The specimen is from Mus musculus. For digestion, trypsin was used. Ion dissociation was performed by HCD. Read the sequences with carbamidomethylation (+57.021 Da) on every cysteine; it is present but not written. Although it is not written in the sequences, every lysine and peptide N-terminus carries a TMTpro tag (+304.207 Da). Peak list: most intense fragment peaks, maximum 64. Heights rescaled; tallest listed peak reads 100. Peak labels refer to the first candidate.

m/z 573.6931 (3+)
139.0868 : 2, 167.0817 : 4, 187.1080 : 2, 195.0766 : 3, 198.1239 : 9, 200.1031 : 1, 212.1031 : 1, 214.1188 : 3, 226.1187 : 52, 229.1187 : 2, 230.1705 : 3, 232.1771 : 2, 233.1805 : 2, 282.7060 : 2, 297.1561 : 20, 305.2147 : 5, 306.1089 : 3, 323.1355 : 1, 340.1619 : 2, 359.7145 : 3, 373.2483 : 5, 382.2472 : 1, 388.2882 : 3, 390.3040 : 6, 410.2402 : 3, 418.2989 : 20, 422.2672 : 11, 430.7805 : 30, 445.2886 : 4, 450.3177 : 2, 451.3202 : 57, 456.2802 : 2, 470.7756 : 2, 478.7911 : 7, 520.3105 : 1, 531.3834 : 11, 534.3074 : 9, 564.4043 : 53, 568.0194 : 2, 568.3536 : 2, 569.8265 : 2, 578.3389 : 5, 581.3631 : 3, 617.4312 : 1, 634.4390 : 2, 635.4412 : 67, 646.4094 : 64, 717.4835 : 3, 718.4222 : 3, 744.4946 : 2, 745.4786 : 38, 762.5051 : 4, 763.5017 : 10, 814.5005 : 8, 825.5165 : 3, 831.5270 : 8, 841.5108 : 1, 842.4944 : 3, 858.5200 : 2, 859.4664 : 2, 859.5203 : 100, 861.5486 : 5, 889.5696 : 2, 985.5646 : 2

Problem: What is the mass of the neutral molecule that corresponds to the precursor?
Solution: The value is 1718.057 Da, the product of (m/z − 1.00728) and 3.

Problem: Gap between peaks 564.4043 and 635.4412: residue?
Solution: The gap is 71.0369, which matches alanine (A), residue mass 71.0371.

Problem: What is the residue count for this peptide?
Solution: Peptide length = 10 residues.

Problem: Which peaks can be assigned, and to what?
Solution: y1 at 451.3202, y2 at 564.4043, y2++ at 282.7060, y3 at 635.4412, y4 at 763.5017, y5++ at 430.7805, b1 at 418.2989, b2 at 531.3834, b3 at 646.4094, b4 at 745.4786, b5 at 859.5203, y3-H2O at 617.4312, y5-NH3++ at 422.2672, b5-H2O at 841.5108, b5-NH3 at 842.4944, a1 at 390.3040, a4 at 717.4835, a5 at 831.5270, p-NH3+++ at 568.0194, int(PQ-CO) at 198.1239, int(QA) at 200.1031, int(NP) at 212.1031, int(VN) at 214.1188, int(PQ) at 226.1187, int(LD) at 229.1187, int(PQA) at 297.1561, int(NPQ) at 340.1619, int(PQAL) at 410.2402, cleaved tag at 305.2147, p-NH3+++ iso1 at 568.3536

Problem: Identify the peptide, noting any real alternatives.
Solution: ILDVNPQALK (0.99)

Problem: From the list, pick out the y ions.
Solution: y1, y2, y3, y4 and y5.

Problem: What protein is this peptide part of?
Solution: Protein PALS2 (Pals2, Q9JLB0), residues 446 to 455.

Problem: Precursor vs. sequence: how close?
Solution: The error is -0.7 ppm, given a calculated m/z of 573.6935.